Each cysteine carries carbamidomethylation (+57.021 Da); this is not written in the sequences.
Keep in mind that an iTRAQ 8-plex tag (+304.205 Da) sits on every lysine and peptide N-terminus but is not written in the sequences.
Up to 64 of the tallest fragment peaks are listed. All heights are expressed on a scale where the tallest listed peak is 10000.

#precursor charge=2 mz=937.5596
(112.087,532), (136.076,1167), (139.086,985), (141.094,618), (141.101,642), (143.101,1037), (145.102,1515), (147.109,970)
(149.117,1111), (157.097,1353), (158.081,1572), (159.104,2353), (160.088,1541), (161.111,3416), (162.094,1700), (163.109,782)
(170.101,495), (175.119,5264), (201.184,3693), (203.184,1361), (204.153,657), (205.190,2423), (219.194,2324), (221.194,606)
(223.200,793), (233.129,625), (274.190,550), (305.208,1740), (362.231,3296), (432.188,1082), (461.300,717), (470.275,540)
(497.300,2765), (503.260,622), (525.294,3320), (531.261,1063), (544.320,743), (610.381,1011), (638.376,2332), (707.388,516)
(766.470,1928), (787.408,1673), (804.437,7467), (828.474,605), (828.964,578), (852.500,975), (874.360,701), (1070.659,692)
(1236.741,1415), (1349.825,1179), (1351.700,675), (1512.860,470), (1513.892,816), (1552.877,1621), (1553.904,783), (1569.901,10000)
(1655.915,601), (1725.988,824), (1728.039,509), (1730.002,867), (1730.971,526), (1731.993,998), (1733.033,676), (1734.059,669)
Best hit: GYLKPYGNVVR
Estimated confidence: firm, 99%
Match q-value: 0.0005
Residues the ladder does not order: G7-V9
Matched peaks: 175.119 (y1); 274.190 (y2); 544.320 (y5); 707.388 (y6); 804.437 (y7); 1236.741 (y8); 1349.825 (y9); 1512.860 (y10); 362.231 (b1); 525.294 (b2); 638.376 (b3); 470.275 (y4-NH3); 787.408 (y7-NH3); 497.300 (a2); 610.381 (a3); 432.188 (int. PYGN); 112.087 (immonium R-NH3); 136.076 (immonium Y)

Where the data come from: organism=Phaeodactylum tricornutum. The sample: material: cells. Digestion protease: trypsin. Acquisition instrument: LTQ Orbitrap Velos.